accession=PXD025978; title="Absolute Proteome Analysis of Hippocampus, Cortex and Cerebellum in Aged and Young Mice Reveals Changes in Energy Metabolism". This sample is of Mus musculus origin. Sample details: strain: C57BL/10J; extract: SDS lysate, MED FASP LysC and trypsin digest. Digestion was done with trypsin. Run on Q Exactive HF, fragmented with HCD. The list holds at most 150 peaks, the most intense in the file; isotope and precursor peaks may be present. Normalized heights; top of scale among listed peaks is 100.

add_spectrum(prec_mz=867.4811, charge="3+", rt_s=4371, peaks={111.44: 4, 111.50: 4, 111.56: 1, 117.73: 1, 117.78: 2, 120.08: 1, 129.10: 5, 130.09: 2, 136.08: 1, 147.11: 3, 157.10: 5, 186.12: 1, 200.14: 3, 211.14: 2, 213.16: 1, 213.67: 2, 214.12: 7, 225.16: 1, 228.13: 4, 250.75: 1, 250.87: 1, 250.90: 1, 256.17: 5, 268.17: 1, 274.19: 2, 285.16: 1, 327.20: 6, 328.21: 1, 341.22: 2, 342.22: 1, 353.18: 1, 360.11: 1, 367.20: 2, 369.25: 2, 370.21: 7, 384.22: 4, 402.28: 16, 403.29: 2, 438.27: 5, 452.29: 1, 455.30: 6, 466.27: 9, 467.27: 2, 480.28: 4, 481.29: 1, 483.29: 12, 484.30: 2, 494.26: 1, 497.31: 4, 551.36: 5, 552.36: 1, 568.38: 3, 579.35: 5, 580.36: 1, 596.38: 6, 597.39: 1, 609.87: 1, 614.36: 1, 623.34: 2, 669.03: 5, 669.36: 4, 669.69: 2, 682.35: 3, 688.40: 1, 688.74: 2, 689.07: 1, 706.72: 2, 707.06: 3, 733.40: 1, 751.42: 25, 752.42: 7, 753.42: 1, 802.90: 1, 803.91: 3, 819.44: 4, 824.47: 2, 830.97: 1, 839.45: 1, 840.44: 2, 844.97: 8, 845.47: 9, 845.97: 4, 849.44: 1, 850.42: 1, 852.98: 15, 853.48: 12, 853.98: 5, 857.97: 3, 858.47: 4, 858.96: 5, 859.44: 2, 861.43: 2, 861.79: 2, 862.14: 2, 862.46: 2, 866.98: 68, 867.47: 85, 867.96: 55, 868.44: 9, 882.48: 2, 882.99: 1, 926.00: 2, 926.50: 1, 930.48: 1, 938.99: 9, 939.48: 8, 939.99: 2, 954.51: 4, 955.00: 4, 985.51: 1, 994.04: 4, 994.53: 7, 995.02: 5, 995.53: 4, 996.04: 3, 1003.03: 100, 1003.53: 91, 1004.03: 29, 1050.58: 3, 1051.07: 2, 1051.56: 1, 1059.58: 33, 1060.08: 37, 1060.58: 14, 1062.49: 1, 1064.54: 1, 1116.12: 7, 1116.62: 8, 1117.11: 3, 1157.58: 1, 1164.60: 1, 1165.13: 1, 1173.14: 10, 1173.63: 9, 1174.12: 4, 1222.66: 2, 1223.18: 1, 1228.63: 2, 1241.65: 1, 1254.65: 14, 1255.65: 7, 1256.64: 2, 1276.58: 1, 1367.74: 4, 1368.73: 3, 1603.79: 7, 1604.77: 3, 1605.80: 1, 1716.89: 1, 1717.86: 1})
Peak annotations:
- 147.11: y1
- 402.28: y3
- 614.36: y5
- 751.42: y6
- 1222.66: y10
- 882.48: y16++
- 926.00: y17++
- 954.51: y18++
- 1003.03: y19++
- 1059.58: y20++
- 1116.12: y21++
- 1173.14: y22++
- 157.10: b2
- 256.17: b3
- 370.21: b4
- 483.29: b5
- 596.38: b6
- 994.04: b20++
- 130.09: y1-NH3
- 844.97: y15-H2O++
- 994.53: y19-NH3++
- 1050.58: y20-H2O++
- 1051.07: y20-NH3++
- 353.18: b4-NH3
- 466.27: b5-NH3
- 579.35: b6-NH3
- 129.10: a2
- 455.30: a5
- 568.38: a6
- 186.12: internal VN-CO
- 200.14: internal NI-CO
- 211.14: internal LP
- 213.16: internal LV
- 214.12: internal VN
- 228.13: internal NI
- 268.17: internal LPG
- 285.16: internal VGQ
- 327.20: internal VNI
- 341.22: internal NIL
- 438.27: internal NILP
- 328.21: internal VNI isotope
- 403.29: y3 isotope
- 467.27: b5-NH3 isotope
- 484.30: b5 isotope
- 580.36: b6-NH3 isotope
- 597.39: b6 isotope
- 752.42: y6 isotope
- 845.47: y15-H2O++ isotope
- 845.97: y15-H2O++ 2nd isotope
- 882.99: y16++ isotope
- 926.50: y17++ isotope
- 995.02: y19-NH3++ isotope
- 995.53: y19-NH3++ 2nd isotope
- 996.04: y19-NH3++ 3rd isotope
- 1003.53: y19++ isotope
- 1004.03: y19++ 2nd isotope
- 1051.56: y20-NH3++ isotope
- 1060.08: y20++ isotope
- 1060.58: y20++ 2nd isotope
- 1116.62: y21++ isotope
- 1117.11: y21++ 2nd isotope
Suggested sequence: GVVNILPGSGSLVGQRLSDHPDVRK - 99%
PTMs: none
Elemental formula: C112H190N36O35
Theoretical neutral mass: 2599.4194 Da
Error: +0.8 ppm
Share of listed intensity explained: 55%
Backbone bonds with an ion: 13 of 24
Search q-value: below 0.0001
Protein match: Cytosolic 10-formyltetrahydrofolate dehydrogenase (Aldh1l1, Q8R0Y6)